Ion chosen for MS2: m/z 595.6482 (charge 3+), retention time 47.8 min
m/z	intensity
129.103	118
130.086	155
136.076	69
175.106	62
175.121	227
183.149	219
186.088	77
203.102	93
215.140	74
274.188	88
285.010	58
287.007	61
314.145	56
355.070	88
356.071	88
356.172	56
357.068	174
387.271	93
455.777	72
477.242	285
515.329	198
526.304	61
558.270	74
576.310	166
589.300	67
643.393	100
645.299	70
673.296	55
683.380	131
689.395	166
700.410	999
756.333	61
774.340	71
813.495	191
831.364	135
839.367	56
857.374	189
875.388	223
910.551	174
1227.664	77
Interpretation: TTFAHSETPIGQQLVR
Confidence: very high, 99%
Modified residues: none; Calculated mass: 1783.9217 Da; Cleavages seen: 12 of 15; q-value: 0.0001; Protein match: Fibrinogen C-terminal domain-containing protein (DPMN_084409, A0A9D3YBR1); Organism: Dreissena polymorpha; Order not fixed by the main ion series: F3-H5
Fragment ions:
  175.121 y1
  274.188 y2
  387.271 y3
  515.329 y4
  643.393 y5
  700.410 y6
  813.495 y7
  910.551 y8
  455.777 y8++
  1227.664 y11
  203.102 b2
  558.270 b5
  645.299 b6
  774.340 b7
  875.388 b8
  683.380 y6-NH3
  314.145 b6-H2O++
  756.333 b7-H2O
  857.374 b8-H2O
  175.106 a2
  186.088 int GQ
  356.172 int FAH

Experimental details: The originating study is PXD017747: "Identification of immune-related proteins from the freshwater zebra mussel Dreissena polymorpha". Organism(s): Dreissena polymorpha. The protein sample was treated with trypsin for digestion. The spectra were recorded on Q Exactive HF.